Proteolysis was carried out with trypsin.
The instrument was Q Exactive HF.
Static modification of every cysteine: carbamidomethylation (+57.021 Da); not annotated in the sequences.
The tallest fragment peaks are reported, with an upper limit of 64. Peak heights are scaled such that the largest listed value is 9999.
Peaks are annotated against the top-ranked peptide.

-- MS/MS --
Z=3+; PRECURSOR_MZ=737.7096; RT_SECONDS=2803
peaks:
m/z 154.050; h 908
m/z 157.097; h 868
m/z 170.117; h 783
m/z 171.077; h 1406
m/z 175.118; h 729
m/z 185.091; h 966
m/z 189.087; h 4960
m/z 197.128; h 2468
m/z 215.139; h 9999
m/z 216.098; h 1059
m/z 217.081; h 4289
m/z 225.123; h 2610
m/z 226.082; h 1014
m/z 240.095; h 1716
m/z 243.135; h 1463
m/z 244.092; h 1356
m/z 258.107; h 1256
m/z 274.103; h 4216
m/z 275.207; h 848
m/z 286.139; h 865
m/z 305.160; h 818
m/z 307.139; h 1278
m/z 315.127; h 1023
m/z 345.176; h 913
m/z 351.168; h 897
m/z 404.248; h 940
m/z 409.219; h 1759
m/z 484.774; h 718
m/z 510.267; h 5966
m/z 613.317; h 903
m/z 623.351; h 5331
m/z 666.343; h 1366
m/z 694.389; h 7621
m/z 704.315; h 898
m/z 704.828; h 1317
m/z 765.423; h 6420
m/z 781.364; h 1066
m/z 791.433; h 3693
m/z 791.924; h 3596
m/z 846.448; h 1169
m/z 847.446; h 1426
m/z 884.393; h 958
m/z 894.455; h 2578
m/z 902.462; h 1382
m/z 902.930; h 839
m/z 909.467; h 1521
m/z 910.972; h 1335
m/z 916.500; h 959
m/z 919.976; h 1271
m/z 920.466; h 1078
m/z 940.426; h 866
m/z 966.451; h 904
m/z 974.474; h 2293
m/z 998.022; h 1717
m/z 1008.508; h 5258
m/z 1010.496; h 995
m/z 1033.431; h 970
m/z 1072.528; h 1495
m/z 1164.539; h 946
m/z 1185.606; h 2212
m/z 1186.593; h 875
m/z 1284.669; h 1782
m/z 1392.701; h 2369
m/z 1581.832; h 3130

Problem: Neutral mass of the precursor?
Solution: Using (m/z − 1.00728) × 3, the mass is 2210.107 Da.

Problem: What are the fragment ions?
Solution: 189.087 a2+, 217.081 b2+, 274.103 b3+, 275.207 y2+, 286.139 internal EGV, 404.248 y3+, 666.343 y5+, 781.364 y6+, 791.433 y13++, 846.448 y14-H2O++, 909.467 y7+, 910.972 y15-H2O++, 919.976 y15++, 998.022 y17++, 1008.508 b10-H2O+, 1072.528 y8+, 1185.606 y9+, 1284.669 y10+, 1581.832 y13+

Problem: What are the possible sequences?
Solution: SEGVEQPSIVLYKDFDEKK - secure, 99%

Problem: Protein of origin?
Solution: Protein disulfide-isomerase (ASPBRDRAFT_191653, A0A1L9UUR7), residues 192 to 210.

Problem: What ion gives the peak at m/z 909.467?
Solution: The ion y7+ gives the peak at m/z 909.467; it corresponds to the last 7 residues (KDFDEKK), charge 1+.

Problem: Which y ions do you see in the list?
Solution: y2, y3, y5, y6, y7, y8, y9, y10, y13, y15 and y17.

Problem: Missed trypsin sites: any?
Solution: 2 missed: after K13 and K18.